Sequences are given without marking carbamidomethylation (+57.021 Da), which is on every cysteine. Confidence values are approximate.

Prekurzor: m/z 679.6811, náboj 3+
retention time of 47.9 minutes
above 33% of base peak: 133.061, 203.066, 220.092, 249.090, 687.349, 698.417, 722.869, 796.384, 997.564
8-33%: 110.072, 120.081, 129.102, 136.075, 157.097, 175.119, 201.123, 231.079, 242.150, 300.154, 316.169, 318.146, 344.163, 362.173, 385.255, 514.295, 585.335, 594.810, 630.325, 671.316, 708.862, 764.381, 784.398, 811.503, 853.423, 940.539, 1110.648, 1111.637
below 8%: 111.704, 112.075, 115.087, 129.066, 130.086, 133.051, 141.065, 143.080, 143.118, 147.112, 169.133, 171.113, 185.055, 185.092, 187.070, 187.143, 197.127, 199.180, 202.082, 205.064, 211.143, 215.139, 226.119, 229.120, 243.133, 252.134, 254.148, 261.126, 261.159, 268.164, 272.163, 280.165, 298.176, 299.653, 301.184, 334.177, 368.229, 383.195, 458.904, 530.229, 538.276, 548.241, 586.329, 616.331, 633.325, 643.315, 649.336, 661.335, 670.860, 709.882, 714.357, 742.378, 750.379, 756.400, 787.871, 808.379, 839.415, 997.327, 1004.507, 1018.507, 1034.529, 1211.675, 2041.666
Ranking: {"LGSEFHIPHGLANAM[Oxidation]LISN": "99%"}
Modified residues: oxidation on M15; Explained intensity: 35%; Bonds covered: 12 of 18; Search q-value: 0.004; Precursor neutral mass: 2036.021 Da; Stretches of unproven order: L1-G2, S3-H6, P8-H9
Peak assignments:
- b14 2+, 722.87
- b15 2+, 796.38
- y2, 220.09
- y1, 133.06
- b13 2+, 687.35
- y2-NH3, 203.07
- b7, 784.40
- imm(F), 120.08
- imm(H), 110.07
- b6, 671.32
- b12 2+, 630.33
- b11 2+, 594.81
- internal GLA, 242.15
- a6, 643.32
- b2, 171.11
- a7, 756.40
- a2, 143.12
- b15-NH3 2+, 787.87
- b10 2+, 538.28
- y2-H2O, 202.08
- b14-NH3 2+, 714.36
- b9, 1018.51

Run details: Digested with trypsin. Fragmentation was carried out by HCD, with Q Exactive as the instrument.